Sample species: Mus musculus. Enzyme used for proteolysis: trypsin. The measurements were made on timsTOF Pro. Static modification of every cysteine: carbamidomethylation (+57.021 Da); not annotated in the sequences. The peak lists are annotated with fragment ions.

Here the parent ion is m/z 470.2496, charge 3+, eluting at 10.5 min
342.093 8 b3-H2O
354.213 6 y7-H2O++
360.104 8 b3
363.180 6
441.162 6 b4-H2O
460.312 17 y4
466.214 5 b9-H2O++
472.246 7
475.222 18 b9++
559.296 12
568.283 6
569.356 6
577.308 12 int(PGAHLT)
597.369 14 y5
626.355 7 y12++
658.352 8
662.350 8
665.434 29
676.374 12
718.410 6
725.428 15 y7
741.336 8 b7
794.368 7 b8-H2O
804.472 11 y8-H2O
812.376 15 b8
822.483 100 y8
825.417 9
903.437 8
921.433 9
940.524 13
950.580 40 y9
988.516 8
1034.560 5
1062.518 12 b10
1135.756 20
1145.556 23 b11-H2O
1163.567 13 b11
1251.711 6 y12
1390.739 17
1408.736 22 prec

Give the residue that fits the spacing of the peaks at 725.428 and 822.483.
Observed difference: 97.055. Matching residue: proline (P). Residue mass: 97.053.

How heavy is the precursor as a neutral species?
A neutral mass of 1407.727 Da follows from (m/z − 1.00728) × 3.

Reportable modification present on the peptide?
Yep: formylation on the N-terminus.

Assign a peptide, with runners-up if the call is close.
(+27.99)-EDSVKPGAHLTVK
Conf.: 90%

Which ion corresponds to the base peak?
That's y8 at m/z 822.483, in other words the last 8 residues (PGAHLTVK), charge 1+.

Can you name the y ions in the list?
y4, y5, y7, y8, y9 and y12.